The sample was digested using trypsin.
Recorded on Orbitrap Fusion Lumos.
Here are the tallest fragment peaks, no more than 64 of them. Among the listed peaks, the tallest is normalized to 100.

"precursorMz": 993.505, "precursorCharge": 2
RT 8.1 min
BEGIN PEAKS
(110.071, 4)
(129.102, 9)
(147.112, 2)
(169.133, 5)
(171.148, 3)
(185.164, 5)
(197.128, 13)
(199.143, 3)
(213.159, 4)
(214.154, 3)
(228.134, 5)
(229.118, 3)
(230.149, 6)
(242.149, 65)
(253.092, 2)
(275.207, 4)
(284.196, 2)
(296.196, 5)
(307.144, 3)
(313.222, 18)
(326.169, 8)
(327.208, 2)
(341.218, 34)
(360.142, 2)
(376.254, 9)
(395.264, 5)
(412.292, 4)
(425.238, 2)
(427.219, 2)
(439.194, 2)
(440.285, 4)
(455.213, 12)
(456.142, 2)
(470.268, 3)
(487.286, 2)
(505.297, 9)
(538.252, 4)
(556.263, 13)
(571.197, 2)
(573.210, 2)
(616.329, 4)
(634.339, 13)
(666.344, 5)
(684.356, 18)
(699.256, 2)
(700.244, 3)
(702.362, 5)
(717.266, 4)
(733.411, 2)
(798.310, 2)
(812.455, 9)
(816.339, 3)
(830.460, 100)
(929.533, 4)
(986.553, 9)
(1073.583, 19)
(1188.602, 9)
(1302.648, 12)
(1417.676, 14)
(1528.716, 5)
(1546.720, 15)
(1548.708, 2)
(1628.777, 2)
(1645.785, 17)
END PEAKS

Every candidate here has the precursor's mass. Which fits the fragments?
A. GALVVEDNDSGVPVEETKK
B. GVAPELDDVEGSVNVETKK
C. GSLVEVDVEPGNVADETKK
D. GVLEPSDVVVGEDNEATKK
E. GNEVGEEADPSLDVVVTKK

A

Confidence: 0.99
Ions assigned: y1-H2O = 129.10 | y1 = 147.11 | internal-VP-CO = 169.13 | internal-VV-CO = 171.15 | internal-LV-CO = 185.16 | internal-VP = 197.13 | internal-VV = 199.14 | internal-LV = 213.16 | a3 = 214.15 | internal-VE = 229.12 | internal-TK = 230.15 | b3 = 242.15 | y2 = 275.21 | internal-ALV = 284.20 | internal-VPV = 296.20 | a4 = 313.22 | internal-PVE = 326.17 | b4 = 341.22 | internal-EET = 360.14 | y3 = 376.25 | a5 = 412.29 | internal-VPVE = 425.24 | b5 = 440.29 | internal-PVEE = 455.21 | y4-H2O = 487.29 | y4 = 505.30 | internal-PVEET = 556.26 | y5-H2O = 616.33 | y5 = 634.34 | b7-H2O = 666.34 | b7 = 684.36 | y6 = 733.41 | y7-H2O = 812.46 | y7 = 830.46 | y8 = 929.53 | y9 = 986.55 | y10 = 1073.58 | y11 = 1188.60 | y12 = 1302.65 | y13 = 1417.68 | y14-H2O = 1528.72 | y14 = 1546.72 | y15-NH3 = 1628.78 | y15 = 1645.79